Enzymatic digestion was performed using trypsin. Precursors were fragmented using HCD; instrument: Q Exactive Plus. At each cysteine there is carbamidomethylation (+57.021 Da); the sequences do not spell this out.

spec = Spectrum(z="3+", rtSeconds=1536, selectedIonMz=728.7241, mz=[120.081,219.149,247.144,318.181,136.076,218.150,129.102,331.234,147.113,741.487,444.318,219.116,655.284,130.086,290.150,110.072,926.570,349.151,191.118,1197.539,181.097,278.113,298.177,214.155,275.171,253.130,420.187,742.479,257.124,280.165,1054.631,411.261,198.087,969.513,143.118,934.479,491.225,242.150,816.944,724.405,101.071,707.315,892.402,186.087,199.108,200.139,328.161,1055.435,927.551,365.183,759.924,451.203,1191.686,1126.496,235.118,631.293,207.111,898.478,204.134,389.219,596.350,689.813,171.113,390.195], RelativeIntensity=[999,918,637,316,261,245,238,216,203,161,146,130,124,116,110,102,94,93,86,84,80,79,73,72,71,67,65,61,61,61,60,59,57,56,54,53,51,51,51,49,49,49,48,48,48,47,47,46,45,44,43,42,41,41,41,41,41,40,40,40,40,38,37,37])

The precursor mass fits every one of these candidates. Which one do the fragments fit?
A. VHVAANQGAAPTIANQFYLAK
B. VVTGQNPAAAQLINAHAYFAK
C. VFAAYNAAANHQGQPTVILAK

C, peptide VFAAYNAAANHQGQPTVILAK. How many b and y ions match? 3 for A, 2 for B and 17 for C.

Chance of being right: 99%
Ions assigned: imm(Q) (101.071); imm(H) (110.072); imm(F) (120.081); y1-18 (129.102); y1-17 (130.086); imm(Y) (136.076); y1 (147.113); internal-PT-28 (171.113); internal-PT-18 (181.097); internal-NA (186.087); internal-PT (199.108); y2-18 (200.139); y2 (218.150); a2 (219.149); b2 (247.144); internal-NAA (257.124); internal-YN (278.113); internal-PTV-18 (280.165); internal-FAA (290.150); internal-PTV (298.177); b3 (318.181); internal-NAAA (328.161); y3 (331.234); internal-AYN (349.151); b4 (389.219); internal-PTVI (411.261); internal-AAYN (420.187); y4 (444.318); internal-ANHQ (451.203); y11^2+ (596.350); y14^2+ (724.405); y7 (741.487); y15^2+ (759.924); y16^2+ (816.944); y17^2+ (898.478); y9 (926.570); y19^2+ (969.513); y10 (1054.631); y11 (1191.686)